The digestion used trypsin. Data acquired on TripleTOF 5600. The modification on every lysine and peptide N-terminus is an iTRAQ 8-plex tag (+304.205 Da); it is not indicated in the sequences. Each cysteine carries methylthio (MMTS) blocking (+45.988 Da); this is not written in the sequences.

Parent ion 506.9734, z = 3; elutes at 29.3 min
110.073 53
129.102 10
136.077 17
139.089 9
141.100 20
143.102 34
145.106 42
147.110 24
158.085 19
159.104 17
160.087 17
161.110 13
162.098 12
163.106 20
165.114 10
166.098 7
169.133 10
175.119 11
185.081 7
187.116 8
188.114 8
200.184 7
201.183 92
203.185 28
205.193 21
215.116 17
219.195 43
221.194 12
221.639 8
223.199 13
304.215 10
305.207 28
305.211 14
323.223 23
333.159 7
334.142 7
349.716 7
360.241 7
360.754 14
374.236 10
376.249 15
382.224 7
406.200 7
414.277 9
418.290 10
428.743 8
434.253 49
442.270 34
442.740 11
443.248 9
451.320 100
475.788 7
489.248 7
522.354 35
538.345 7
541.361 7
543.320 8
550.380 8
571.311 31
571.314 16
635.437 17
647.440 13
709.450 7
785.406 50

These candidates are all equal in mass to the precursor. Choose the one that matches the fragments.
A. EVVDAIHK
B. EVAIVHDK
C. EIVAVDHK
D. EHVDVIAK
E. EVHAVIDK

D, i.e. EHVDVIAK.

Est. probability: 99%
Fragment annotation:
  110.073 Imm-H
  305.211 intact tag
  434.253 b1
  442.740 b5++
  451.320 y1
  522.354 y2
  543.320 a2
  571.314 b2
  635.437 y3
  785.406 b4